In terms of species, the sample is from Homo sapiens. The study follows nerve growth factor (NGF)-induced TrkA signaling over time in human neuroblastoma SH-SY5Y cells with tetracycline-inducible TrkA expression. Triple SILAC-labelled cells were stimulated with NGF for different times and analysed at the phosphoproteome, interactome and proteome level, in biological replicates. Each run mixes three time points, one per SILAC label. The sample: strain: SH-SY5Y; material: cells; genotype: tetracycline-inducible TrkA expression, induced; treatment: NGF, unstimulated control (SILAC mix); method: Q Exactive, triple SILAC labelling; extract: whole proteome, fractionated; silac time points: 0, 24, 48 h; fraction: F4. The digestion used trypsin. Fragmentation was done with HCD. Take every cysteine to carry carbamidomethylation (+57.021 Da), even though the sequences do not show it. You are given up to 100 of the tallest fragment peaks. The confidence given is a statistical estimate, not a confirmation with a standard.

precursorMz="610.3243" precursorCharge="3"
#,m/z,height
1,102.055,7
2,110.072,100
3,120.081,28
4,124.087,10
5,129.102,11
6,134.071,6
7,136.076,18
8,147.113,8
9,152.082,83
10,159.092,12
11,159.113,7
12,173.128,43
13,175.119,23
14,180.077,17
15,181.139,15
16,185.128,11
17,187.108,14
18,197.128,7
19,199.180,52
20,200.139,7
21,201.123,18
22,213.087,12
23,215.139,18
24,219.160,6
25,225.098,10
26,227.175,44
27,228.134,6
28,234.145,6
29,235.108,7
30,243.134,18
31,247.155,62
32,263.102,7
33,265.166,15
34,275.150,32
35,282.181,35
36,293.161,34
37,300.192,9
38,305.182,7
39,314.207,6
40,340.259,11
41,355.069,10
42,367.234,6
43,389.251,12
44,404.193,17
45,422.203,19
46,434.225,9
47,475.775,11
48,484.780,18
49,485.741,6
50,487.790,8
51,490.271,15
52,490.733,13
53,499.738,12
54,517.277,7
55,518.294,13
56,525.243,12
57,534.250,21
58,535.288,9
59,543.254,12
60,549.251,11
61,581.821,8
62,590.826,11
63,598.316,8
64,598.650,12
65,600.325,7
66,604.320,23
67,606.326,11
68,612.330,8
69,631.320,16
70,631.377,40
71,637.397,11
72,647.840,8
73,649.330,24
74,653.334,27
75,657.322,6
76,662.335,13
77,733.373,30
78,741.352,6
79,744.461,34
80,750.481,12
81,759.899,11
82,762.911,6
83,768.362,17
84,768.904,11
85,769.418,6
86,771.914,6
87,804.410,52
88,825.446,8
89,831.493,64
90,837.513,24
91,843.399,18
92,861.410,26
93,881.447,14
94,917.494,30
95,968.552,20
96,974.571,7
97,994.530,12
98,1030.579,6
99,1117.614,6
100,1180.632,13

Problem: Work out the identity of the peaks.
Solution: 175.12 [y1]; 389.25 [y3]; 518.29 [y4]; 631.38 [y5]; 744.46 [y6]; 831.49 [y7]; 968.55 [y8]; 484.78 [y8^2+]; 1180.63 [y10]; 647.84 [y11^2+]; 768.90 [y13^2+]; 825.45 [y14^2+]; 180.08 [b1]; 293.16 [b2]; 422.20 [b3]; 535.29 [b4]; 649.33 [b5]; 861.41 [b7]; 499.74 [b8^2+]; 543.25 [b9^2+]; 475.78 [y8-H2O^2+]; 759.90 [y13-H2O^2+]; 275.15 [b2-H2O]; 404.19 [b3-H2O]; 517.28 [b4-H2O]; 631.32 [b5-H2O]; 843.40 [b7-H2O]; 490.73 [b8-H2O^2+]; 534.25 [b9-H2O^2+]; 152.08 [a1]; 265.17 [a2]; 604.32 [precursor-H2O^3+]; 173.13 [internal SI-CO]; 197.13 [internal TL-H2O]; 199.18 [internal II-CO]; 200.14 [internal IN-CO]; 201.12 [internal SI]; 213.09 [internal PD]; 215.14 [internal TL]; 225.10 [internal HS]; 227.18 [internal II]; 228.13 [internal IN]; 243.13 [internal LE]; 314.21 [internal SII]; 102.06 [immonium E]; 110.07 [immonium H]

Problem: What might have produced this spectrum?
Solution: [+42.0106]-HLEINPDHSIIETLR (near certain)

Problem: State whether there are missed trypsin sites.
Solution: No site was missed.

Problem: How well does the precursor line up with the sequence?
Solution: The theoretical m/z is 610.3232, which gives an error of +1.7 ppm.

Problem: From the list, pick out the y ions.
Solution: y1, y3, y4, y5, y6, y7, y8, y10, y11, y13 and y14.

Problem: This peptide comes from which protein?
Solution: Heat shock protein HSP 90-alpha (HSP90AA1, P07900), residues 633 to 647.